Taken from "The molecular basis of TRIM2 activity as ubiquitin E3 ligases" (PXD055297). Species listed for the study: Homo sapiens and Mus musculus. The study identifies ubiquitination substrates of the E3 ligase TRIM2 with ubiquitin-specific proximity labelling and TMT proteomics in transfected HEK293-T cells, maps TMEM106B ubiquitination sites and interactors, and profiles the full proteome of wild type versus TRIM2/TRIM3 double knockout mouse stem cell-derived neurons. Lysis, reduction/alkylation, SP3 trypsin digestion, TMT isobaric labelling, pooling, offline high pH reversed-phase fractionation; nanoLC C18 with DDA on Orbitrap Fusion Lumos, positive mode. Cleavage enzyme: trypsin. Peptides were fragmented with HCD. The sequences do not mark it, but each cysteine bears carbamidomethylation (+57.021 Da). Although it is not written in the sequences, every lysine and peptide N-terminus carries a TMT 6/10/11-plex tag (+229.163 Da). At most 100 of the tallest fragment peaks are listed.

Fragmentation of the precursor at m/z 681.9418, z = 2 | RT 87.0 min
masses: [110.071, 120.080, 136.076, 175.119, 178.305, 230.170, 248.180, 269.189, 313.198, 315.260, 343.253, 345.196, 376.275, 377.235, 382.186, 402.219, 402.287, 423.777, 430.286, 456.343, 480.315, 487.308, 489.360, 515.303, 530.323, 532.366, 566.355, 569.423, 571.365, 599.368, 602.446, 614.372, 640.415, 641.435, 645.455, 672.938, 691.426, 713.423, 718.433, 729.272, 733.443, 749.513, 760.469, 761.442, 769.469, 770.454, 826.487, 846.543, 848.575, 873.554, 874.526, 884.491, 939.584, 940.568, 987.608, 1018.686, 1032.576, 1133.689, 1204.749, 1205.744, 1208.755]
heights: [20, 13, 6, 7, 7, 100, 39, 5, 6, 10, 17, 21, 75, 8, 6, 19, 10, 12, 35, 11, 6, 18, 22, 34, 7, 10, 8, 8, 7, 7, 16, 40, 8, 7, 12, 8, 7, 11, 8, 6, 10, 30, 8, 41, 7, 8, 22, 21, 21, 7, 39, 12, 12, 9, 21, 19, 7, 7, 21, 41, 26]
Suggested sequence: DGIVFLLK, almost certain, 99%
Elemental formula: C60[13C]8H113N11[15N]2O15 | Monoisotopic mass: 1361.8688 Da | Precursor mass error: +0.2 ppm | Matched intensity: 51% | Bond coverage: 7 of 7
Labelled peaks:
120.080 immonium F
230.170 intact tag
345.196 b1+
376.275 y1+
402.219 b2+
487.308 a3+
489.360 y2+
515.303 b3+
602.446 y3+
614.372 b4+
672.938 precursor-H2O++
733.443 a5+
749.513 y4+
761.442 b5+
848.575 y5+
874.526 b6+
987.608 b7+
1018.686 y7+